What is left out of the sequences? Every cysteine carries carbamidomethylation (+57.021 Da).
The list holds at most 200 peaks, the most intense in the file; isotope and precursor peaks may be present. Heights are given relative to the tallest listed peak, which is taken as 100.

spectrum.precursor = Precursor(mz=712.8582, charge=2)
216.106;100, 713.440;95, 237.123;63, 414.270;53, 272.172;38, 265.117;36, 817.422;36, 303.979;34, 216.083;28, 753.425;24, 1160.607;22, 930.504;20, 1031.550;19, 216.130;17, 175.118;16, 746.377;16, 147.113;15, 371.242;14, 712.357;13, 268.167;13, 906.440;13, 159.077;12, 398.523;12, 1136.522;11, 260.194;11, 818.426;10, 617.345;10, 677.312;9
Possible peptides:
1) TYETLAEM(+15.99)VVPR (99%)
Modifications: oxidation on M8 | Monoisotopic mass: 1423.7017 Da | Precursor error: +0.1 ppm | Protein match: V-type proton ATPase subunit C 1-A (atp6v1c1a, Q7T385) | Residues: 200-211
Interpreted peaks:
a_2	237.123
y_2	272.172
b_2	265.117
y_7	817.422
y_7-CH4SO	753.425
y_10	1160.607
y_8	930.504
y_9	1031.550
y_1	175.118
y_6	746.377
y_3	371.242
y_7 iso1	818.426
y_5	617.345

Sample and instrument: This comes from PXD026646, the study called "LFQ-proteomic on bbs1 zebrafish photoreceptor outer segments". Taxon: Danio rerio. Proteins were subjected to digestion with trypsin. The instrument was Q Exactive HF, and the fragmentation method was HCD.